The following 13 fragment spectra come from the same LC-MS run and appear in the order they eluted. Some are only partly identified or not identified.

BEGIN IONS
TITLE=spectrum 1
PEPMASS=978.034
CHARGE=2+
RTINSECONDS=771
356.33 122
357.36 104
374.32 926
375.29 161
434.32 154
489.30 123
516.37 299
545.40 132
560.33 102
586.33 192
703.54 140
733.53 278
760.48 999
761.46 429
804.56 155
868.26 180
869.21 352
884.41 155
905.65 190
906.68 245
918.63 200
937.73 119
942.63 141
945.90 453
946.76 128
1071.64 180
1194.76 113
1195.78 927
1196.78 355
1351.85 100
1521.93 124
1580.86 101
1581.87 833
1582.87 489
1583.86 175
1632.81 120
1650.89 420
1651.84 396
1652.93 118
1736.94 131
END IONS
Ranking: {"[iTRAQ8plex]-ELK[iTRAQ8plex]TDSSPN[Deamidated]QAR": "favoured"}
What each peak is: 356.33 [y(3)-18], 374.32 [y(3)], 375.29 [y(3) M+1], 434.32 [b(1)], 489.30 [y(4)], 586.33 [y(5)], 760.48 [y(7)], 761.46 [y(7) M+1], 1195.78 [b(5)], 1196.78 [b(5) M+1], 1351.85 [b(7)-18], 1521.93 [y(11)], 1581.87 [b(9)], 1582.87 [b(9) M+1]

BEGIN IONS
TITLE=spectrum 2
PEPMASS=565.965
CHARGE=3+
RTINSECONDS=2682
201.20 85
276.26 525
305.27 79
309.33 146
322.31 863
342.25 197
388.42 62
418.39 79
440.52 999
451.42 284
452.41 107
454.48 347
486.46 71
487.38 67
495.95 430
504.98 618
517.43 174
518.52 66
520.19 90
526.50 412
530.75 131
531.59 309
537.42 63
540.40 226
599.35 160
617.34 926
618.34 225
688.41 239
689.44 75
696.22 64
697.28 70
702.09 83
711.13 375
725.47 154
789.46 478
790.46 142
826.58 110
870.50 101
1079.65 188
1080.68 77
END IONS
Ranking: {"[iTRAQ8plex]-T[Dehydrated]VGYTVTAPEDTR": "uncertain", "[iTRAQ8plex]-TVGYT[Dehydrated]VTAPEDTR": "outside chance"}
What each peak is (first sequence): 276.26 [y(2)], 309.33 [y(5)^2], 388.42 [b(1)], 454.48 [b(6)^2], 486.46 [y(9)-18^2], 504.98 [b(7)^2], 520.19 [y(4)], 531.59 [b(8)-18^2], 540.40 [b(8)^2], 599.35 [y(5)-18], 617.34 [y(5)], 618.34 [y(5) M+1], 688.41 [y(6)], 702.09 [b(11)-18^2], 711.13 [b(11)^2], 789.46 [y(7)], 870.50 [y(8)-18], 1079.65 [b(8)], 1080.68 [b(8) M+1]

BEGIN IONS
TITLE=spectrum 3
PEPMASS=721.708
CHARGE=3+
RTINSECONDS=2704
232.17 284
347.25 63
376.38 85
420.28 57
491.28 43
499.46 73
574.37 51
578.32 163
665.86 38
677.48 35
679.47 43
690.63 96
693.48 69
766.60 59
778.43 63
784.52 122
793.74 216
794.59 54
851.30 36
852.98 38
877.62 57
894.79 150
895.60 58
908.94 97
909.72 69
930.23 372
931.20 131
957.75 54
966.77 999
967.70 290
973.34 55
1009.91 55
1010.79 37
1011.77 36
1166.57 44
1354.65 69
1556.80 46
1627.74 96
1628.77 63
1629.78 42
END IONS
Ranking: {"[iTRAQ8plex]-ASDTVVC[Carbamidomethyl]EGRPQVLN[Deamidated]GR": "secure"}
Molecular formula: C82[13C]7H151N28[15N]O31S; Matched intensity: 62%; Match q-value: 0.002; Order not shown by the fragments: C7-E8, G9-R10, P11-L14, G16-R17
What each peak is: 232.17 [y(2)], 347.25 [y(3)], 376.38 [b(1)], 499.46 [y(9)^2], 578.32 [b(3)], 679.47 [b(4)], 690.63 [b(10)^2], 693.48 [y(12)^2], 766.60 [y(7)-18], 778.43 [b(5)], 784.52 [y(7)], 793.74 [y(14)^2], 851.30 [y(15)^2], 877.62 [b(6)], 894.79 [y(16)^2], 908.94 [b(14)^2], 957.75 [b(15)-18^2], 966.77 [b(15)^2], 1166.57 [b(8)]

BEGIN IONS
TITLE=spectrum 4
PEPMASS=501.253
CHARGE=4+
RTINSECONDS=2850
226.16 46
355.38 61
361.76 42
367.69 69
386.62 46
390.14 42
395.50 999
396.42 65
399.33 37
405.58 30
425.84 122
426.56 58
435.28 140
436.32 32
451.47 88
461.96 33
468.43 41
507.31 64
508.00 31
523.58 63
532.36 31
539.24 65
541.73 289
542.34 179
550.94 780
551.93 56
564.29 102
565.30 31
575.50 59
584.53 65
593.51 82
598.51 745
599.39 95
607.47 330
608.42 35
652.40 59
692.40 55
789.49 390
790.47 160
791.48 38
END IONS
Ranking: {"[iTRAQ8plex]-NHN[Deamidated]DLNSLPQEPYR": "outside chance", "[iTRAQ8plex]-N[Deamidated]HNDLNSLPQEPYR": "outside chance", "[iTRAQ8plex]-NHNDLN[Deamidated]SLPQEPYR": "outside chance"}
What each peak is (first sequence): 395.50 [y(6)^2], 435.28 [y(3)], 436.32 [y(3) M+1], 541.73 [b(7)-18^2], 550.94 [b(7)^2], 564.29 [y(4)], 565.30 [y(4) M+1], 598.51 [b(8)-18^2], 607.47 [b(8)^2], 692.40 [y(5)], 789.49 [y(6)], 790.47 [y(6) M+1]

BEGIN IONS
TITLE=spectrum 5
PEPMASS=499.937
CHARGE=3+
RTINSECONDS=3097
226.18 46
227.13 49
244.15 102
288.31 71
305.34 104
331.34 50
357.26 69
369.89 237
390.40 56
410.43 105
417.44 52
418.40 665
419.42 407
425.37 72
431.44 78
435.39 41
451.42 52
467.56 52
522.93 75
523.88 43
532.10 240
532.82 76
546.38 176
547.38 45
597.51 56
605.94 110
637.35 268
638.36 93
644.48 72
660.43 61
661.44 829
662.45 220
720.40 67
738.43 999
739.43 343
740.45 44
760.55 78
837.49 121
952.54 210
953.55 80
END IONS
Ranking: {"[iTRAQ8plex]-LQDVTD[Dehydrated]DHIR": "uncertain", "[iTRAQ8plex]-LQDVTDD[Dehydrated]HIR": "outside chance", "[iTRAQ8plex]-LQDVT[Dehydrated]DDHIR": "outside chance"}
What each peak is (first sequence): 288.31 [y(2)], 369.89 [y(6)^2], 390.40 [a(1)], 410.43 [y(7)-18^2], 418.40 [b(1)], 425.37 [y(3)], 431.44 [b(5)^2], 546.38 [b(2)], 547.38 [b(2) M+1], 605.94 [b(8)^2], 637.35 [y(5)], 638.36 [y(5) M+1], 644.48 [b(3)-17], 661.44 [b(3)], 720.40 [y(6)-18], 738.43 [y(6)], 739.43 [y(6) M+1], 760.55 [b(4)], 837.49 [y(7)], 952.54 [y(8)], 953.55 [y(8) M+1]

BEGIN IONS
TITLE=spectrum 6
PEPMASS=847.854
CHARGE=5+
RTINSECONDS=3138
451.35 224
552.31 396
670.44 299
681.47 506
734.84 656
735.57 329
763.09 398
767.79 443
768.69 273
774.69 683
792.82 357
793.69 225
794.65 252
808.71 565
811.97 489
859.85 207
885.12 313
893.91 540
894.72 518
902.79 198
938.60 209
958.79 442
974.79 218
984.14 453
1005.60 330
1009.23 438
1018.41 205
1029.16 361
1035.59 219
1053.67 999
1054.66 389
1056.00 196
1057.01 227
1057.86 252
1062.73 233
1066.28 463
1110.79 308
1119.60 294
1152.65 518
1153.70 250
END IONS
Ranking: {"[iTRAQ8plex]-TK[iTRAQ8plex]SEN[Deamidated]GLEFTSSGSANTETTK[iTRAQ8plex]VNGSLETK[iTRAQ8plex]": "favoured", "[iTRAQ8plex]-TK[iTRAQ8plex]SENGLEFTSSGSANTETTK[iTRAQ8plex]VN[Deamidated]GSLETK[iTRAQ8plex]": "outside chance"}
What each peak is (first sequence): 451.35 [y(1)], 552.31 [y(2)], 670.44 [b(7)^2], 681.47 [y(3)], 734.84 [b(8)^2 or y(15)^3], 794.65 [y(4)], 808.71 [b(9)^2], 902.79 [b(11)^2], 938.60 [y(6)], 974.79 [b(13)^2], 1018.41 [b(14)^2], 1029.16 [b(21)^3], 1035.59 [y(7)-17], 1053.67 [b(15)^2], 1110.79 [b(16)^2]

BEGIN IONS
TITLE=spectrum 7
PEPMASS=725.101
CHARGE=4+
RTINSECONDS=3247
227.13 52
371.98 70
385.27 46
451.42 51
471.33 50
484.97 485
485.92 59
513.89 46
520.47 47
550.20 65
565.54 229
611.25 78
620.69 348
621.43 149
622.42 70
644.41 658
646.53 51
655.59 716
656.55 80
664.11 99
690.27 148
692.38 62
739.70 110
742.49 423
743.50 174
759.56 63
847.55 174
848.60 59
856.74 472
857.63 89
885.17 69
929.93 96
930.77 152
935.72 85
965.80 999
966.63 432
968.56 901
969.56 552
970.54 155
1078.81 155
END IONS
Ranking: {"[iTRAQ8plex]-SRSPVDS[Phospho]PVPASM[Oxidation]FAPEPSSPGAAR": "uncertain", "[iTRAQ8plex]-SRS[Phospho]PVDSPVPASM[Oxidation]FAPEPSSPGAAR": "outside chance"}
What each peak is (first sequence): 371.98 [y(8)^2], 471.33 [y(5)], 484.97 [y(10)^2], 655.59 [b(9)^2], 690.27 [b(11)-98^2], 739.70 [b(11)^2], 742.49 [y(8)], 743.50 [y(8) M+1], 847.55 [b(13)-18^2], 856.74 [b(13)^2], 929.93 [b(14)^2], 965.80 [b(15)^2], 968.56 [y(10)], 969.56 [y(10) M+1], 1078.81 [b(17)^2]

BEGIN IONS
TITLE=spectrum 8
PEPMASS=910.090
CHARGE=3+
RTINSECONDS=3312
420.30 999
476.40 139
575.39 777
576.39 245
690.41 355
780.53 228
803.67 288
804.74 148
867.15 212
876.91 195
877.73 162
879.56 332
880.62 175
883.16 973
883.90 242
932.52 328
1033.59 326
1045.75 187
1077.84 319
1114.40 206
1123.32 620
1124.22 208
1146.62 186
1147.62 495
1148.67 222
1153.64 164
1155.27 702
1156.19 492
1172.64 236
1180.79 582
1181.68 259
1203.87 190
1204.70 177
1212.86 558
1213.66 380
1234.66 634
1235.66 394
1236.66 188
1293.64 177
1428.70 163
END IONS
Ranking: {"[iTRAQ8plex]-N[Deamidated]SC[Carbamidomethyl]IVC[Carbamidomethyl]NM[Oxidation]GHSNTEIDVTSLR": "probable"}
Molecular formula: C102[13C]7H182N33[15N]O41S3; Matched intensity: 54%; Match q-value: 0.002; Order not shown by the fragments: S2-I4, C6-N7, G9-H10, T18-R21
What each peak is: 420.30 [b(1)], 476.40 [y(4)], 575.39 [y(5)], 576.39 [y(5) M+1], 690.41 [y(6)], 780.53 [b(4)], 803.67 [y(7)], 804.74 [y(7) M+1], 879.56 [b(5)], 880.62 [b(5) M+1], 932.52 [y(8)], 1033.59 [y(9)], 1077.84 [b(16)^2], 1147.62 [y(10)], 1148.67 [y(10) M+1], 1153.64 [b(7)], 1155.27 [y(20)^2], 1234.66 [y(11)], 1235.66 [y(11) M+1], 1428.70 [y(13)]

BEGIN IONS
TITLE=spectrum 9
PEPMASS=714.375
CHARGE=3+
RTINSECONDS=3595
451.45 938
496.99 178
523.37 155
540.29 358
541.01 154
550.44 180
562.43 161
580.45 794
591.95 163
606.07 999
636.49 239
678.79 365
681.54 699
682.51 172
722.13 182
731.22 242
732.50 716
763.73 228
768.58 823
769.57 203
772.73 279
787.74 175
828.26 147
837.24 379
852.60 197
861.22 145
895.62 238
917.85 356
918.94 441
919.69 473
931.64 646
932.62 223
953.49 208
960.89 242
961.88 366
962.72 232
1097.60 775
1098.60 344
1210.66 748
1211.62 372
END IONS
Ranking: {"[iTRAQ8plex]-W[Dioxidation]IDTTSGIYSTEK[iTRAQ8plex]": "probable"}
Molecular formula: C81[13C]14H149N21[15N]2O32; Matched intensity: 65%; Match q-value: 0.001; Order not shown by the fragments: D3-T4, S6-G7
What each peak is: 451.45 [y(1)], 523.37 [b(1)], 562.43 [y(2)-18], 580.45 [y(2)], 606.07 [b(8)^2], 636.49 [b(2)], 681.54 [y(3)], 682.51 [y(3) M+1], 722.13 [b(10)-18^2], 731.22 [b(10)^2], 768.58 [y(4)], 769.57 [y(4) M+1], 772.73 [b(11)-18^2], 837.24 [b(12)-18^2], 852.60 [b(4)], 931.64 [y(5)], 932.62 [y(5) M+1], 953.49 [b(5)], 1097.60 [b(7)], 1098.60 [b(7) M+1], 1210.66 [b(8)], 1211.62 [b(8) M+1]

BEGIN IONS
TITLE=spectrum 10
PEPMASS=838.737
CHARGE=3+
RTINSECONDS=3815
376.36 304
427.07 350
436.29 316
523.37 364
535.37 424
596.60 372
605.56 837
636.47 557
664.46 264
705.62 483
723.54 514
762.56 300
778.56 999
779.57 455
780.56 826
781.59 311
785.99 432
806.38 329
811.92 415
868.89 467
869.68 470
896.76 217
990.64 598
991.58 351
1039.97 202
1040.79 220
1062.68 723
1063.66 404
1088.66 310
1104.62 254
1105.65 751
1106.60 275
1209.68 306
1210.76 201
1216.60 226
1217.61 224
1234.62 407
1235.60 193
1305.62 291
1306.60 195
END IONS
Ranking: {"[iTRAQ8plex]-AM[Oxidation]LSGPGQFAEN[Ammonia-loss]ETNEVNFR": "outside chance"}
What each peak is: 376.36 [b(1)], 436.29 [y(3)], 523.37 [b(2)], 535.37 [y(4)], 636.47 [b(3)], 664.46 [y(5)], 705.62 [b(11)^2], 723.54 [b(4)], 762.56 [b(5)-18], 778.56 [y(6)], 779.57 [y(6) M+1], 780.56 [b(5)], 781.59 [b(5) M+1], 868.89 [b(14)^2], 896.76 [y(16)^2], 990.64 [b(16)^2], 1039.97 [b(17)^2], 1062.68 [b(8)], 1063.66 [b(8) M+1], 1105.65 [y(9)], 1106.60 [y(9) M+1], 1209.68 [b(9)], 1210.76 [b(9) M+1], 1216.60 [y(10)-18], 1234.62 [y(10)], 1235.60 [y(10) M+1], 1305.62 [y(11)], 1306.60 [y(11) M+1]

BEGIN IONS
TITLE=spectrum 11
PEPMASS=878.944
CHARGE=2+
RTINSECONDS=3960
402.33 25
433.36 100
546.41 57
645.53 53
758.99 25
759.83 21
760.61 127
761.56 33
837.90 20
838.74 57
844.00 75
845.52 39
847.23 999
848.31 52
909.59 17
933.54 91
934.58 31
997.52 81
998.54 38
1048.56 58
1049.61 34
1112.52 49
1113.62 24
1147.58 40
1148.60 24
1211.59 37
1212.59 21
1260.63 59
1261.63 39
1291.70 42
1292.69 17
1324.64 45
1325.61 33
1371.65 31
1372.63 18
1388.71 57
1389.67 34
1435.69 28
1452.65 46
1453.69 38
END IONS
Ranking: {"[iTRAQ8plex]-QLVDAW[Dioxidation]IEM[Oxidation]GSR": "probable"}
Molecular formula: C68[13C]7H121N20[15N]O25S; Matched intensity: 29%; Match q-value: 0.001; Order not shown by the fragments: A5-W6, I7-E8, M9-R12
What each peak is: 433.36 [b(1)], 546.41 [b(2)], 645.53 [b(3)], 760.61 [b(4)], 761.56 [b(4) M+1], 997.52 [y(8)], 998.54 [y(8) M+1], 1049.61 [b(6)], 1112.52 [y(9)], 1113.62 [y(9) M+1], 1211.59 [y(10)], 1212.59 [y(10) M+1], 1291.70 [b(8)], 1292.69 [b(8) M+1], 1324.64 [y(11)], 1325.61 [y(11) M+1]

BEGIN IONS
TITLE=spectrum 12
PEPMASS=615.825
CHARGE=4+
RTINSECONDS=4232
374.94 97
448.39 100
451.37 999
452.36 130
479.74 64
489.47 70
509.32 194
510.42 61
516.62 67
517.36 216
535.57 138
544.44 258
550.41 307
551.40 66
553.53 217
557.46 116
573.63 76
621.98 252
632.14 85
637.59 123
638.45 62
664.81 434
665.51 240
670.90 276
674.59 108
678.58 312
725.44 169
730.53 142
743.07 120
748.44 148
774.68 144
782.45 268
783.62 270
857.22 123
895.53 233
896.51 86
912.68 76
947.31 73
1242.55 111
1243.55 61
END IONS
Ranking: {"[iTRAQ8plex]-GFSEGLW[Dioxidation]EIENNPTVK[iTRAQ8plex]": "probable"}
Molecular formula: C96[13C]14H170N26[15N]2O35; Matched intensity: 70%; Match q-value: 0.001; Order not shown by the fragments: G1-F2, S3-E4, P13-T14
What each peak is: 374.94 [y(4)^2], 448.39 [b(6)^2], 451.37 [y(1)], 452.36 [y(1) M+1], 509.32 [b(2)], 510.42 [b(2) M+1], 550.41 [y(2)], 551.40 [y(2) M+1], 553.53 [y(7)^2], 557.46 [b(7)^2], 621.98 [b(8)^2], 665.51 [y(9)-18^2], 674.59 [y(9)^2], 678.58 [b(9)^2], 725.44 [b(4)], 730.53 [y(4)-18], 743.07 [b(10)^2], 748.44 [y(4)], 782.45 [b(5)], 783.62 [y(10)^2], 857.22 [b(12)^2], 895.53 [b(6)], 896.51 [b(6) M+1], 1242.55 [b(8)], 1243.55 [b(8) M+1]

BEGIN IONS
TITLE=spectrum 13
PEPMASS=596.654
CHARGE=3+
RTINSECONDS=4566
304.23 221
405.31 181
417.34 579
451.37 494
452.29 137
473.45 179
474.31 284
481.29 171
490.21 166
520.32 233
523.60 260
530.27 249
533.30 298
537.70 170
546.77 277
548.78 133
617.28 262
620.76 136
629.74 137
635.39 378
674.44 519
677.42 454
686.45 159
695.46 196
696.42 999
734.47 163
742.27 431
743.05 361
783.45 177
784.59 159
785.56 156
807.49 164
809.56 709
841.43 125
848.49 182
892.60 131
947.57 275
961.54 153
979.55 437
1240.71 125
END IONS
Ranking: {"[iTRAQ8plex]-DLYLSW[Dioxidation]GSILER": "probable"}
Molecular formula: C74[13C]7H126N19[15N]O25; Matched intensity: 59%; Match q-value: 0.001; Order not shown by the fragments: D1-L2
What each peak is: 304.23 [y(2)], 405.31 [b(4)^2], 417.34 [y(3)], 481.29 [y(8)-18^2], 490.21 [y(8)^2], 530.27 [y(4)], 533.30 [b(2)], 546.77 [y(9)^2], 548.78 [b(6)-18^2], 617.28 [y(5)], 629.74 [b(8)^2], 674.44 [y(6)], 677.42 [b(9)-18^2], 686.45 [b(9)^2], 696.42 [b(3)], 807.49 [b(11)^2], 809.56 [b(4)], 892.60 [y(7)], 961.54 [y(8)-18], 979.55 [y(8)], 1240.71 [b(8)-18]

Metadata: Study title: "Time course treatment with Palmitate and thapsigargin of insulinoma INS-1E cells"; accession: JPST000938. Sample organism: Rattus rattus. Digest: trypsin. The peptide ions were fragmented by CID; the mass spectrometer was LTQ Orbitrap Velos. Fragments were measured at unit resolution, so match them within 0.5 m/z.